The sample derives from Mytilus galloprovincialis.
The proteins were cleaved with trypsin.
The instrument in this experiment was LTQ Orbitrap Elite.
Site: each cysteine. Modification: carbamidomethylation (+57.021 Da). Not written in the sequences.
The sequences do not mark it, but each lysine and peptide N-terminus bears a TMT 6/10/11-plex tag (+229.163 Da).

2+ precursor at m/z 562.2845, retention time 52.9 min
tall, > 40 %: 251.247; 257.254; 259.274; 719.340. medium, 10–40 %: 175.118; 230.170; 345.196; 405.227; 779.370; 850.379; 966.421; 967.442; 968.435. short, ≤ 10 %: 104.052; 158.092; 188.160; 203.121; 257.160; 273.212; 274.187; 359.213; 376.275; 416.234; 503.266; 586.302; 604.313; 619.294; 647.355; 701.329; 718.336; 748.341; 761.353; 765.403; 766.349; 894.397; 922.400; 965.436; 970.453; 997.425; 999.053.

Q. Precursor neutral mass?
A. 1122.554 Da; that is (m/z − 1.00728) times 2.

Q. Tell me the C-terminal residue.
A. Arginine [R].

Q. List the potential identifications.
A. DASTDMVR
Conf.: 0.99

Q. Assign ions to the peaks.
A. 719.340: b5, 175.118: y1, 779.370: y7, 405.227: y3, 850.379: b6, 230.170: cleaved tag, 345.196: b1, 104.052: Imm-M, 257.160: y2-NH3, 604.313: b4, 503.266: b3, 586.302: b4-H2O, 158.092: y1-NH3, 416.234: b2, 274.187: y2, 701.329: b5-H2O, 761.353: y7-H2O

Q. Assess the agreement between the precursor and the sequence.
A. Calculated m/z: 562.2844; error: +0.2 ppm.